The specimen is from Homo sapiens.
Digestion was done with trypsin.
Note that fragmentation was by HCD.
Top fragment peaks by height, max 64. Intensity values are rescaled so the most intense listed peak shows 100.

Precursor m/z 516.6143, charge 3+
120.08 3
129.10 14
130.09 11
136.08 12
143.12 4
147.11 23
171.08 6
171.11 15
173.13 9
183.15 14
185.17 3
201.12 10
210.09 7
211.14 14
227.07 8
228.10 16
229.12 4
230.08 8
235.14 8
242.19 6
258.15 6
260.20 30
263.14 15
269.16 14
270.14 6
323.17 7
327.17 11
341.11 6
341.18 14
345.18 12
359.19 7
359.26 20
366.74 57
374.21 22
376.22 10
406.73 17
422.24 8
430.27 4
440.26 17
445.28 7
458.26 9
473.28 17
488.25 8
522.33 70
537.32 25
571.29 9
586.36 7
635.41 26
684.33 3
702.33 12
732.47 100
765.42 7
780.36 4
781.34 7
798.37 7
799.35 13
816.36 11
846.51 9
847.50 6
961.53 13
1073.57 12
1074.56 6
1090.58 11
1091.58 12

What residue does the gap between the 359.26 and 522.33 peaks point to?
The two peaks differ by 163.07; this matches tyrosine (Y), residue mass 163.06.

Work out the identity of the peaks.
m/z 129.10: y1-18
m/z 130.09: y1-17
m/z 136.08: Imm-Y
m/z 143.12: a2
m/z 147.11: y1
m/z 171.11: b2
m/z 173.13: int. TV-28
m/z 183.15: int. PL-28
m/z 201.12: int. TV
m/z 211.14: int. PL
m/z 229.12: int. VE
m/z 230.08: int. DN
m/z 235.14: int. YV-28
m/z 242.19: y2-18
m/z 258.15: b3
m/z 260.20: y2
m/z 263.14: int. YV
m/z 341.18: b4-18
m/z 345.18: int. GSTV
m/z 359.19: b4
m/z 359.26: y3
m/z 366.74: y6^2+
m/z 374.21: int. PLY
m/z 376.22: int. LYV
m/z 430.27: a5
m/z 458.26: b5
m/z 473.28: int. PLYV
m/z 488.25: int. NPLY
m/z 522.33: y4
m/z 586.36: int. PLYVL
m/z 635.41: y5
m/z 684.33: b7-18
m/z 702.33: b7
m/z 732.47: y6
m/z 798.37: b8-18
m/z 799.35: b8-17
m/z 846.51: y7
m/z 961.53: y8
m/z 1090.58: y9
m/z 1091.58: y9 13C

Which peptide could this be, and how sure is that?
IGSTVEDNPLYVLK
Match confidence: 99%

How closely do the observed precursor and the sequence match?
We calculate m/z 516.6154, so the error is -2.1 ppm.